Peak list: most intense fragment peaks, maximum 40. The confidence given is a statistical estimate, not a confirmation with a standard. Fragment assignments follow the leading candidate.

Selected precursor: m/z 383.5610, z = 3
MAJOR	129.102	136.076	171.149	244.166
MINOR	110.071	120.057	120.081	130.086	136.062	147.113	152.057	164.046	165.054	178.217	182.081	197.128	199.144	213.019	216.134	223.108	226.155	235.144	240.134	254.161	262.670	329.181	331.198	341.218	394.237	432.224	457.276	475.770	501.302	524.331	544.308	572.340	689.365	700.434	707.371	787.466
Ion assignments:
- y1, 147.113
- y2, 244.166
- y5, 501.302
- y6, 572.340
- y7, 700.434
- y8, 787.466
- y8(2+), 394.237
- y9(2+), 475.770
- b2, 199.144
- y1-H2O, 129.102
- y1-NH3, 130.086
- y2-H2O, 226.155
- a2, 171.149
- int. VP, 197.128
- int. SK, 216.134
- int. AASV, 329.181
- imm. Y, 136.076
Best candidate: VVYSKAASVPK [very strong, 99%]
Formula: C53H89N13O15
Precursor error: +0.9 ppm
Matched intensity: 69%
Cleavages seen: 7 of 10
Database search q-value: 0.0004
Species: Homo sapiens
Order not fixed by the main ion series: A7-V9

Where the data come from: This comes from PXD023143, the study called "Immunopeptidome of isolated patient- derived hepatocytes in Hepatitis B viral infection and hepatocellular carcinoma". Sampled organism(s): Homo sapiens. The peptides were analyzed without enzymatic digestion. Acquisition: HCD on Orbitrap Fusion Lumos.